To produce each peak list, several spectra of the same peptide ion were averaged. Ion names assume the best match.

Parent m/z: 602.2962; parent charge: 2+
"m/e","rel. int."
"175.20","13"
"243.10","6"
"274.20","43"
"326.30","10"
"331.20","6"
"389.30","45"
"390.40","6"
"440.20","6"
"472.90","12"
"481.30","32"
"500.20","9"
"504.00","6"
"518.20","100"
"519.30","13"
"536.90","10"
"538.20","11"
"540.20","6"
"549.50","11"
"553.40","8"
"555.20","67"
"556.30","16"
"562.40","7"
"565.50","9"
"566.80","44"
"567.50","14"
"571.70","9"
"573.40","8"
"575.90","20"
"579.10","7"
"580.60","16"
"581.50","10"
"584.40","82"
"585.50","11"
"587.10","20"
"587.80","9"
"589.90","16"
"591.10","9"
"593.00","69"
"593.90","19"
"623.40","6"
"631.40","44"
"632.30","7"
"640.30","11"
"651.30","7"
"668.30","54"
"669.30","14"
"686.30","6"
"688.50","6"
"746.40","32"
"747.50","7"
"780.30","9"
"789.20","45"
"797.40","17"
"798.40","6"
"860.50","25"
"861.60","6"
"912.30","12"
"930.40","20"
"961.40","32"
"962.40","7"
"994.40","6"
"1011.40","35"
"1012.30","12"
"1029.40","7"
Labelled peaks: 518.20 y4 | 593.00 precursor-H2O++ | 555.20 b5-H2O | 668.30 b6-H2O | 389.30 y3 | 631.40 y5 | 274.20 y2 | 1011.40 b9-H2O | 746.40 y6 | 961.40 y8 | 481.30 y8++ | 860.50 y7 | 930.40 b8 | 797.40 b7-H2O | 556.30 b5-H2O isotope | 175.20 y1 | 519.30 y4 isotope | 1012.30 b9-H2O isotope | 912.30 b8-H2O | 326.30 b3-H2O | 500.20 y4-H2O | 573.40 b5 | 747.50 y6 isotope | 632.30 y5 isotope | 1029.40 b9 | 962.40 y8 isotope | 686.30 b6 | 861.60 y7 isotope | 440.20 b4-H2O | 243.10 b2 | 390.40 y3 isotope
Proposed sequence: ELTNDIEDVR
Posterior probability: 99%
Modifications: none
Share of listed intensity explained: 61%
Bonds covered: 8 of 9
Protein's organism: Schizosaccharomyces pombe

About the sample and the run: The sample comes from Schizosaccharomyces pombe. Fragmentation method: CID. Fragment tolerance: 0.5 m/z.